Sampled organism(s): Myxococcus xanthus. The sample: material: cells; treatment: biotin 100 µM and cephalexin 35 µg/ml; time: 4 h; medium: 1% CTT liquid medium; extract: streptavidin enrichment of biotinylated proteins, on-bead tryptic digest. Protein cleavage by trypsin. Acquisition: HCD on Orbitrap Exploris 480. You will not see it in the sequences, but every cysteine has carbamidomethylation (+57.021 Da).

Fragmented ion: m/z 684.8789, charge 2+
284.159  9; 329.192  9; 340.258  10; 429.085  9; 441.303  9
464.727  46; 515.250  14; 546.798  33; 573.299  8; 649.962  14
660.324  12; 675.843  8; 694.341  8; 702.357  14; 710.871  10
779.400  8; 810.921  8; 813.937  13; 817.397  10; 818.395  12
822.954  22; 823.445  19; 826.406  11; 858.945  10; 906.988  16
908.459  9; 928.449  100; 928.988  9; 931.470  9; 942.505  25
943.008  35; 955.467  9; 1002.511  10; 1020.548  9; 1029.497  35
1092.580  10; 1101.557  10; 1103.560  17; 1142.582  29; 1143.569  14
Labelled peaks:
702.357: y6
928.449: y8
464.727: y8^2
1029.497: y9
515.250: y9^2
1142.582: y10
340.258: b3
441.303: b4
Top candidate: LIITPEVNGEQR
ID confidence: 90%
Elemental formula: C59H101N17O20 | Theoretical neutral mass: 1367.7409 Da | Precursor mass error: +1.7 ppm | Intensity explained: 38% | Cleavages seen: 4 of 11 | Source protein: DNA-directed RNA polymerase subunit beta' (rpoC, Q1D7U2) | Location: 1161-1172 | Organism: Myxococcus xanthus | Measured neutral mass: 1367.743 Da | Stretches of unproven order: P5-E6, V7-R12